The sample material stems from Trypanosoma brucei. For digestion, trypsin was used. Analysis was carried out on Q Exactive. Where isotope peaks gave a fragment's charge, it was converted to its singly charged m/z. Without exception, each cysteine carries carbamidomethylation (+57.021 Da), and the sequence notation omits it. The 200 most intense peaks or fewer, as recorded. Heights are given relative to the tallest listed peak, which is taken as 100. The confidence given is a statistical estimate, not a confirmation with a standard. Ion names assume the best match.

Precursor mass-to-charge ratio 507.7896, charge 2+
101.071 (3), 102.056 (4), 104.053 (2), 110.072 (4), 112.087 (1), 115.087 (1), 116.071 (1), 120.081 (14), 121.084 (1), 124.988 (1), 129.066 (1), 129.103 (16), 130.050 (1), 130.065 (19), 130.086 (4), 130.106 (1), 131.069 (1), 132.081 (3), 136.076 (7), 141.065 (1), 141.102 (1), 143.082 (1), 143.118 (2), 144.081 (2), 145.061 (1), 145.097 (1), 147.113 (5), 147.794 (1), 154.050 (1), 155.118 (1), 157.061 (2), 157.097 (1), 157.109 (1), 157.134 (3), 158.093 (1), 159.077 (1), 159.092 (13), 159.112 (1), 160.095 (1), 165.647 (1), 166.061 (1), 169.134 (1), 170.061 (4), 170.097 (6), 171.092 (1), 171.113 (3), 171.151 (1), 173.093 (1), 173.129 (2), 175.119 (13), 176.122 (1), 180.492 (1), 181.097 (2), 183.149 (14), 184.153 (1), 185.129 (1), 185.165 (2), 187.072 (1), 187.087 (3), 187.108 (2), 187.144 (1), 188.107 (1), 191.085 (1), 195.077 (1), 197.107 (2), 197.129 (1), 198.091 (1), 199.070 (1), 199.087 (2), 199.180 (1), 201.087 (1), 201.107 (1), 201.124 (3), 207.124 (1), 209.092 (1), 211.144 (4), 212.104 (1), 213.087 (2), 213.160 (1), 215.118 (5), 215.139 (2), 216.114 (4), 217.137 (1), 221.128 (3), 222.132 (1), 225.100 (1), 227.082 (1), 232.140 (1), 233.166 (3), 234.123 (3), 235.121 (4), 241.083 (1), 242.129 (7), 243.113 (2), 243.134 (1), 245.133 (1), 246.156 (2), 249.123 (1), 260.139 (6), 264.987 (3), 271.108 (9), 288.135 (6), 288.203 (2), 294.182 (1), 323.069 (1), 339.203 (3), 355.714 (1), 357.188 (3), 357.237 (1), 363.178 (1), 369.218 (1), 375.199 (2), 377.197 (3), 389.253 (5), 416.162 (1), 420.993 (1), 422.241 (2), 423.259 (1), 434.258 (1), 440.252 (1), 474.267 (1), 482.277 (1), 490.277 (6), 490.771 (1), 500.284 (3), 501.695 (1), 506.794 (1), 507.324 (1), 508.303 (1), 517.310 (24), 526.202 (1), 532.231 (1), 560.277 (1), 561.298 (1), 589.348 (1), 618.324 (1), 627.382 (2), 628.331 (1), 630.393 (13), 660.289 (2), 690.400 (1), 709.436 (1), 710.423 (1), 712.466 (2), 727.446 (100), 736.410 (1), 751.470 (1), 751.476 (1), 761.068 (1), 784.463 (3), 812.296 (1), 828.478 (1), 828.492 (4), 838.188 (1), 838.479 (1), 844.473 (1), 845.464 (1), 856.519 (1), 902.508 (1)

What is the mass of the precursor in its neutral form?
Using (m/z − 1.00728) × 2, the mass is 1013.565 Da.

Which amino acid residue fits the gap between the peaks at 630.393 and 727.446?
That is a gap of 97.053, so it matches proline (P) (residue mass 97.053).

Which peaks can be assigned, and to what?
- y(1), 175.119
- y(2), 288.203
- y(3), 389.253
- y(4), 517.310
- y(5), 630.393
- y(6), 727.446
- y(7), 828.492
- b(2), 288.135
- y(1)-H2O, 157.109
- y(1)-NH3, 158.093
- y(4)-NH3, 500.284
- y(6)-H2O, 709.436
- y(6)-NH3, 710.423
- y(6)-NH3++, 355.714
- a(2), 260.139
- a(3), 357.188
- internal-PI-CO, 183.149
- internal-TI-CO, 187.144
- internal-TI-H2O, 197.129
- internal-PI, 211.144
- internal-TI, 215.139
- internal-PIQ, 339.203
- internal-TPIQ, 440.252
- immonium Q, 101.071
- immonium R-NH3, 112.087
- immonium W, 159.092
- immonium W M+1, 160.095
- y(1) M+1, 176.122
- internal-PI-CO M+1, 184.153

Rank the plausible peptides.
  WTPIQTIR | confident, 99%

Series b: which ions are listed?
b2.

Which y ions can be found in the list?
y1, y2, y3, y4, y5, y6 and y7.

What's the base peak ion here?
Peak m/z 727.446 -> y(6): the last 6 residues (PIQTIR), charge 1+.